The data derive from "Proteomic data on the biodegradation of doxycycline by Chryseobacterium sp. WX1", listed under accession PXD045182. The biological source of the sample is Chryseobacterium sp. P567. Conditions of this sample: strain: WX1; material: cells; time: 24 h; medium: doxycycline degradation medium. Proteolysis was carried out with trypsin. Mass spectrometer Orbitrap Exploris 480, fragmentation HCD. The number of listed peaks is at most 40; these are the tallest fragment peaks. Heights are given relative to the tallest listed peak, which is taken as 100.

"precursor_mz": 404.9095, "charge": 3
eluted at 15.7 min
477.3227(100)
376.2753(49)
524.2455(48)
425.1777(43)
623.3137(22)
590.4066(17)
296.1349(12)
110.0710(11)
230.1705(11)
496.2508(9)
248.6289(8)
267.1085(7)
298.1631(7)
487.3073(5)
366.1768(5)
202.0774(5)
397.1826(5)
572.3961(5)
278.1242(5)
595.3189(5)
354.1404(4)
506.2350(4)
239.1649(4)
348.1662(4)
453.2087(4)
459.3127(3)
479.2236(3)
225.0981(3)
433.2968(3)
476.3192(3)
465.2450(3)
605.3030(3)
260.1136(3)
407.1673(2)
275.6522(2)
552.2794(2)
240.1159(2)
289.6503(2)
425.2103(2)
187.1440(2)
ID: ASHEVVITK(tmt), probability 0.99
PTMs: a TMT 6/10/11-plex tag on K9; Theoretical neutral mass: 1211.7077 Da; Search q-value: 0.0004; Precursor neutral mass: 1211.707 Da; Order taken from the database: A1-H3
Peak annotations:
  376.2753 y1+
  477.3227 y2+
  239.1649 y2++
  590.4066 y3+
  296.1349 b3+
  425.1777 b4+
  524.2455 b5+
  623.3137 b6+
  459.3127 y2-H2O+
  572.3961 y3-H2O+
  278.1242 b3-H2O+
  407.1673 b4-H2O+
  506.2350 b5-H2O+
  605.3030 b6-H2O+
  397.1826 a4+
  496.2508 a5+
  595.3189 a6+
  225.0981 internal SH
  267.1085 internal HE
  348.1662 internal HEV-H2O
  354.1404 internal SHE
  366.1768 internal HEV
  453.2087 internal SHEV
  465.2450 internal HEVV
  110.0710 imm. H
  230.1705 cleaved tag